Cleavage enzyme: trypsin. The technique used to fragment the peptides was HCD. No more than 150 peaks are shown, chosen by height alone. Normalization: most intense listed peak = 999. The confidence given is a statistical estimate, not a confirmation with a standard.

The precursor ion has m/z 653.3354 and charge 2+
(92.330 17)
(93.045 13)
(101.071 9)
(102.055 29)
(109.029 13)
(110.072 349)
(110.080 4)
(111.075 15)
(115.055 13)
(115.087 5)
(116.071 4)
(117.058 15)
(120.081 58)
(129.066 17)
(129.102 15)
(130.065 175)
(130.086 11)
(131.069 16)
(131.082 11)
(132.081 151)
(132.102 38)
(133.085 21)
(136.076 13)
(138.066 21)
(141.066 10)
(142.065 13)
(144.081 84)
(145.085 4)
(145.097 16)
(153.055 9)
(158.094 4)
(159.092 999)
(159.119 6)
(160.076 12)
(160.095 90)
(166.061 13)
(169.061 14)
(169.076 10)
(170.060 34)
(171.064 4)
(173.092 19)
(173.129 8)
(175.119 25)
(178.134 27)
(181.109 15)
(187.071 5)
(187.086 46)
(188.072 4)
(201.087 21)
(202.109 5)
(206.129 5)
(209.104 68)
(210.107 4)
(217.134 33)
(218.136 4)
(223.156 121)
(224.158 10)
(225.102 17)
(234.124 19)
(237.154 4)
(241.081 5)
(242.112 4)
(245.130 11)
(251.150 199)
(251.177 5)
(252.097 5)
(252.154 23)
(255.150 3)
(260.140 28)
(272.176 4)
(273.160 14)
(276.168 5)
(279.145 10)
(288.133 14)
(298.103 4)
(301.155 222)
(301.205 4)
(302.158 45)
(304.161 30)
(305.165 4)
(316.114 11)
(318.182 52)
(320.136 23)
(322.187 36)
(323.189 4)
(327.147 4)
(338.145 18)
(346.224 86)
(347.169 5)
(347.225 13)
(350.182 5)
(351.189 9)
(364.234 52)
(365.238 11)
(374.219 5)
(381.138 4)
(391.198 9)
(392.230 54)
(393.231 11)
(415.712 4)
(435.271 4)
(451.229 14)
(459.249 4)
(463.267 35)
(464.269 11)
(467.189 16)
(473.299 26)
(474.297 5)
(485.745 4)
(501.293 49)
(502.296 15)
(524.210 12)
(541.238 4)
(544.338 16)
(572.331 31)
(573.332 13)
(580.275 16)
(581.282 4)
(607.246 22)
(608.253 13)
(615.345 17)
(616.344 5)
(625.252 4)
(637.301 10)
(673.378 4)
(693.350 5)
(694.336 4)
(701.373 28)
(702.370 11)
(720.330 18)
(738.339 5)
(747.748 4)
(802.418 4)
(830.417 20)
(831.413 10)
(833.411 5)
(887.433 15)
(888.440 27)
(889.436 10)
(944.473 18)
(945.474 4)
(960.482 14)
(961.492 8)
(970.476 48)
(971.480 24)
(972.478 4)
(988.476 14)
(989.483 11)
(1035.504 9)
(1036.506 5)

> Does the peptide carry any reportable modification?
None.

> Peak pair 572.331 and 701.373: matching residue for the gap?
Taking the difference yields 129.042, in agreement with glutamate (E), residue mass 129.043.

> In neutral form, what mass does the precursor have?
(m/z − 1.00728) × 2 = 1304.656 Da.

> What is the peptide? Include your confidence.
{"HLLHAEEGTWL": "99%"}

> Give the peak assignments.
132.102 y1, 318.182 y2, 251.150 b2, 364.234 b3, 501.293 b4, 572.331 b5, 701.373 b6, 351.189 b6 2+, 830.417 b7, 415.712 b7 2+, 887.433 b8, 988.476 b9, 346.224 b3-H2O, 970.476 b9-H2O, 485.745 b9-H2O 2+, 223.156 a2, 473.299 a4, 544.338 a5, 673.378 a6, 802.418 a7, 169.061 EG-H2O internal, 173.092 AE-CO internal, 181.109 HA-CO internal, 187.071 EG internal, 201.087 AE internal, 209.104 HA internal, 260.140 TW-CO internal, 288.133 TW internal, 298.103 EEG-H2O internal, 316.114 EEG internal, 320.136 HAE-H2O internal, 322.187 LHA internal, 338.145 HAE internal, 435.271 LLHA internal, 451.229 LHAE internal, 467.189 HAEE internal, 102.055 imm(E), 110.072 imm(H), 159.092 imm(W), 111.075 imm(H) isotope, 160.095 imm(W) isotope, 210.107 HA internal isotope, 224.158 a2 isotope, 252.154 b2 isotope, 323.189 LHA internal isotope, 347.225 b3-H2O isotope, 365.238 b3 isotope, 502.296 b4 isotope, 573.332 b5 isotope, 971.480 b9-H2O isotope, 972.478 b9-H2O 2nd isotope, 989.483 b9 isotope